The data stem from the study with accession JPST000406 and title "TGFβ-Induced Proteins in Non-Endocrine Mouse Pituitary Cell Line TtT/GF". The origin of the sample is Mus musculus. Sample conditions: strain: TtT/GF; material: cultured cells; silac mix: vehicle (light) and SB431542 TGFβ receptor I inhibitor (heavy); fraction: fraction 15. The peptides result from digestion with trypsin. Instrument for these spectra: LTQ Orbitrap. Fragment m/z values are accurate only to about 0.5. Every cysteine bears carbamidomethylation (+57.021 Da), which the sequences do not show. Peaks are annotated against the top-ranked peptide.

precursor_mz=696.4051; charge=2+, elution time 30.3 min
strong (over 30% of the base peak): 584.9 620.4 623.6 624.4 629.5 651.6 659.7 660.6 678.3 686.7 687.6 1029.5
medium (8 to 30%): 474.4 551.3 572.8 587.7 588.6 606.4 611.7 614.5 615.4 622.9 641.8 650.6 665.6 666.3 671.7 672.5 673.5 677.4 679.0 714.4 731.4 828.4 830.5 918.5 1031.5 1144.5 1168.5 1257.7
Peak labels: 687.6 precursor-H2O++ | 620.4 b11++ or y11-H2O++ | 629.5 y11++ | 584.9 b10++ | 1029.5 y9 | 1031.5 b9 | 1144.5 y10 | 830.5 y7 | 1168.5 b10 | 918.5 b8 | 731.4 y6 | 572.8 y10++ | 1257.7 y11
Peptide matches:
1. K(+6)LDAQVQELHAK(+6) | 99%
Molecular formula: C48[13C]12H102N18O19
Precursor mass error: -1.1 ppm
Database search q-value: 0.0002
Source protein: Myosin-10 (Myh10, Q61879)
Location: 1256-1267